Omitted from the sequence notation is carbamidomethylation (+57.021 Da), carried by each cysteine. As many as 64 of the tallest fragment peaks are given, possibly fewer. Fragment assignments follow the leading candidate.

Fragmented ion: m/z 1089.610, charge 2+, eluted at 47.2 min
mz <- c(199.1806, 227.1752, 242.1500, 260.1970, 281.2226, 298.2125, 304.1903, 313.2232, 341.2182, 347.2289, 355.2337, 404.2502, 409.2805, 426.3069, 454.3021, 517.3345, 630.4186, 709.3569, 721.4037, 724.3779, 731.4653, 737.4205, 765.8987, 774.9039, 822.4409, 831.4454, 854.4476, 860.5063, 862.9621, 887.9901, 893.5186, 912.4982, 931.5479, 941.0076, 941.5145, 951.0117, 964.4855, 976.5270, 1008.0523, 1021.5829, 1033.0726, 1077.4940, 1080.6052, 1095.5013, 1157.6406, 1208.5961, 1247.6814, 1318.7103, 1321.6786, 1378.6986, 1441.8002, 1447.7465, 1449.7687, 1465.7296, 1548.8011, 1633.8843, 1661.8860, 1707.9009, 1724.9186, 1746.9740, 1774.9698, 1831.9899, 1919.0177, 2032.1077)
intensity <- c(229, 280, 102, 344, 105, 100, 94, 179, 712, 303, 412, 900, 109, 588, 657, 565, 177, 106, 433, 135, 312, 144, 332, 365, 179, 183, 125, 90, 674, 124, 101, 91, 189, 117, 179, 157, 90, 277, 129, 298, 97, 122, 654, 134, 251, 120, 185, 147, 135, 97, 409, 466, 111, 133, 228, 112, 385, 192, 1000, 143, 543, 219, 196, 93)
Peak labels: {"y2 +IK": 260.1970, "y3 +S": 347.2289, "y4 +G": 404.2502, "y5 +L": 517.3345, "y6 +L": 630.4186, "y7 +T": 731.4653, "y8 +E": 860.5063, "y9 +A": 931.5479, "y11 +PE": 1157.6406, "y13 +RQ": 1441.8002, "y13^2": 721.4037, "y16 +PAD": 1724.9186, "y16^2": 862.9621, "y17^2 +V": 912.4982, "y18^2 +G": 941.0076, "y19^2 +A": 976.5270, "y20^2 +L": 1033.0726, "b2 +IL": 227.1752, "b3 +A": 298.2125, "b4 +G": 355.2337, "b5 +V": 454.3021, "b8 +PAD": 737.4205, "b9 +R": 893.5186, "b10 +Q": 1021.5829, "b12 +PE": 1247.6814, "b13 +A": 1318.7103, "b14 +E": 1447.7465, "b14^2": 724.3779, "b15 +T": 1548.8011, "b15^2": 774.9039, "b16 +L": 1661.8860, "b16^2": 831.4454, "b17 +L": 1774.9698, "b17^2": 887.9901, "b18 +G": 1831.9899, "b19 +S": 1919.0177, "b20 +I": 2032.1077, "y16-17": 1707.9009, "y16-17^2": 854.4476, "b15-18^2": 765.8987, "b16-18^2": 822.4409, "b19-18^2": 951.0117, "b20-17^2": 1008.0523, "a2": 199.1806, "a5": 426.3069, "a16": 1633.8843, "a17": 1746.9740, "precursor-18^2": 1080.6052, "int. LAG": 242.1500, "int. LAGV": 341.2182, "y18^2 13C": 941.5145}
Best match: ILAGVPADRQPEAETLLGSIK
Certainty: 99%
Modified residues: none; Calculated monoisotopic mass: 2177.2056 Da; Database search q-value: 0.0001; Source protein: Putative thylakoid lumen peptidyl-prolyl cis-trans isomerase sll0408 (sll0408, Q55118); Organism: Synechocystis sp.

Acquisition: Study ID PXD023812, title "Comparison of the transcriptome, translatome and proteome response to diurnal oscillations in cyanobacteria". The sample analysed here came from Synechocystis sp. PCC 6803 substr. GT-I. Sample details: strain: PCC 6803 substrain GT-I; material: cells; medium: BG-11; setting: turbidostat photobioreactor, artificial day-night light regime, 7% CO2. Proteolysis: trypsin. Spectra from Q Exactive HF, fragmentation method HCD.